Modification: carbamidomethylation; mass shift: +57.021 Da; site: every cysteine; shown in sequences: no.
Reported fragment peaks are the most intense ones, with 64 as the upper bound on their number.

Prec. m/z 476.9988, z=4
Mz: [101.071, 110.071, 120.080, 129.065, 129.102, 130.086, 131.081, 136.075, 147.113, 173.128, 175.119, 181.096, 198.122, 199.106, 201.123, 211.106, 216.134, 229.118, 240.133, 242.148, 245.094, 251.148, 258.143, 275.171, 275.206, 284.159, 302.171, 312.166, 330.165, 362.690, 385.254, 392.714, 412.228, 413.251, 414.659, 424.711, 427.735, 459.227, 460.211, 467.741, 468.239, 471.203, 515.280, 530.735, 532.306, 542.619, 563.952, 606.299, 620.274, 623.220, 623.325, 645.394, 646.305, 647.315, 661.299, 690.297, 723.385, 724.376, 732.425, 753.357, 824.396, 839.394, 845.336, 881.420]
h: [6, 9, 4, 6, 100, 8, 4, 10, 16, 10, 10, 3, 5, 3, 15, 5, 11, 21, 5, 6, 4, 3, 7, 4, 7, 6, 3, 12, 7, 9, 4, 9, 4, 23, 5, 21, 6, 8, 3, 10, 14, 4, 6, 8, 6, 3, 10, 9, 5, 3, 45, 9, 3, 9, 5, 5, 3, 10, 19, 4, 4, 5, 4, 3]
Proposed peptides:
1. SKPM(ox)KEDNNLSLQEKK, probability 0.99
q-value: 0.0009 | Protein match: Ras GTPase-activating-like protein IQGAP1 (Iqgap1, Q9JKF1) | Species: Mus musculus
Labelled peaks:
* 101.07 = imm(Q)
* 129.10 = y1-H2O
* 130.09 = y1-NH3
* 147.11 = y1
* 198.12 = b2-H2O
* 199.11 = b2-NH3
* 216.13 = b2
* 258.14 = y4-NH3 2+
* 275.21 = y2
* 515.28 = y4-NH3
* 530.74 = b9 2+
* 532.31 = y4
* 563.95 = y14 3+
* 645.39 = y5
* 723.39 = y12 2+
* 732.43 = y6

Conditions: Sample origin: Mus musculus. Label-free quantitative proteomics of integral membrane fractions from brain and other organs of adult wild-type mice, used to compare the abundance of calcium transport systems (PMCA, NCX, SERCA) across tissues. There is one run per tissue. Experimental condition: genotype: wild type; material: lung; extract: integral membrane fraction (carbonate-extracted); time: adult. Protein cleavage by trypsin.